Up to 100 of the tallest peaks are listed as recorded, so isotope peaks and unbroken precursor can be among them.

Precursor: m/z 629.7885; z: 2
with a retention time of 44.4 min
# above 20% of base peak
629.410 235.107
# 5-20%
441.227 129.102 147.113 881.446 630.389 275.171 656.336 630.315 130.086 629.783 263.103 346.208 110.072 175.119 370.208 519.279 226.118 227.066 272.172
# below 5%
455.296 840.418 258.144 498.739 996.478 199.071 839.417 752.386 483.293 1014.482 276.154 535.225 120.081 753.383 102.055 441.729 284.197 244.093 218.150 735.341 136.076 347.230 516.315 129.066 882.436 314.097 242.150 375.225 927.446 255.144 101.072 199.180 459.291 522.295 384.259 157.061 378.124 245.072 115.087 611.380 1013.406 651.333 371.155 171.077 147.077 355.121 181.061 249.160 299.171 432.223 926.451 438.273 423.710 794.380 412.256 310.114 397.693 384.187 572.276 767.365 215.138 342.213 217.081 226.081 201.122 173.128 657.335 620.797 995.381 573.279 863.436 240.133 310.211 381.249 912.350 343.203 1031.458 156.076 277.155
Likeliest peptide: DFDPQHGDTVK
Estimated confidence: confident, 99%
Modifications: none; Molecular formula: C54H79N15O20; Mass error: -0.1 ppm; Share of listed intensity explained: 35%; Cleavages seen: 8 of 10; Protein: Tyrosine-protein kinase HCK (Hck, P08103); Organism: Mus musculus; Neutral mass: 1257.562 Da
Fragment assignments:
ion	m/z
Q immonium	101.072
H immonium	110.072
F immonium	120.081
y1-H2O	129.102
y1-NH3	130.086
y1	147.113
a2	235.107
b2	263.103
HGD internal	310.114
y3	347.230
b3	378.124
y7-NH3++	384.187
y8-H2O++	432.223
y8++	441.227
y8++ isotope	441.729
y9++	498.739
y5	519.279
PQHGD internal	535.225
y10++	572.276
y6	656.336
y6 isotope	657.335
y7-NH3	767.365
y8-H2O	863.436
y8	881.446
b8	912.350
b9-H2O	995.381
y9	996.478
b9	1013.406

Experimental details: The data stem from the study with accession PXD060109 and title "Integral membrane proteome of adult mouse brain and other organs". The sample was prepared from Mus musculus. Sample details: genotype: wild type; material: lung; extract: integral membrane fraction (carbonate-extracted); time: adult. Cleavage enzyme: trypsin.